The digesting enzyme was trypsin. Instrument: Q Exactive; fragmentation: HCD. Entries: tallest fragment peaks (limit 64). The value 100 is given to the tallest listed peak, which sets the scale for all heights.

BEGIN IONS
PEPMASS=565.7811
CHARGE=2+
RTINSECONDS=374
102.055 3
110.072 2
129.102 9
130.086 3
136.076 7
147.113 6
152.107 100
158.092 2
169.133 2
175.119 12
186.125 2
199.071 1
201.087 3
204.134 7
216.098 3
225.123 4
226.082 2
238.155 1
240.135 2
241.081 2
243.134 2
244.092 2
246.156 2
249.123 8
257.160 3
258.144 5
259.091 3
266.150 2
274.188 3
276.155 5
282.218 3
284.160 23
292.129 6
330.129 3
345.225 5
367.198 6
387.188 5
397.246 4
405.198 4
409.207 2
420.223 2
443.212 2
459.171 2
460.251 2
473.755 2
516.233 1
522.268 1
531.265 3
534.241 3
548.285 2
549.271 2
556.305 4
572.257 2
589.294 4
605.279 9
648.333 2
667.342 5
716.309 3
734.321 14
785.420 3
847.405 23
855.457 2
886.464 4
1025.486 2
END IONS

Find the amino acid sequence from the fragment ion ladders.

Precursor: m/z 565.7811; charge: 2+; neutral mass: 1129.548 Da.

For the y series, read from the C-terminus and start from water plus a proton (19.018):
y1 147.113: +128.095 = K
y2 276.155: +129.042 = E
y3 405.198: +129.043 = E
y4 534.241: +129.043 = E
y5 605.279: +71.038 = A
y6 734.321: +129.042 = E
y7 847.405: +113.084 = L/I
MH+ exceeds the last y ion by 283.15, corresponding to a gap that could be P + W

Stepping through the b ions from the N-terminus, beginning from a proton (1.007):
b 284.160: +283.153 = an unresolved gap
b 397.246: +113.086 = L/I

Sequence with mass gaps: <283.153>LEAEEEK. L stands for leucine or isoleucine, which have the same mass.

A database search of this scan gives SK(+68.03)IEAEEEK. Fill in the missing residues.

- SK(+68.03): calculated 283.153, observed 283.153
Whole peptide: calculated 1129.550 Da, measured 1129.548.

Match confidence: confident, 99%
Peaks accounted for: 847.405 is y7 | 284.160 is b2 | 734.321 is y6 | 605.279 is y5 | 129.102 is y1-H2O | 147.113 is y1 | 276.155 is y2 | 387.188 is y3-H2O | 258.144 is y2-H2O | 397.246 is b3 | 405.198 is y3 | 716.309 is y6-H2O | 130.086 is y1-NH3 | 102.055 is E immonium | 534.241 is y4 | 330.129 is internal EAE | 266.150 is b2-H2O | 459.171 is internal EAEE | 443.212 is internal IEAE | 516.233 is y4-H2O | 522.268 is y8 2+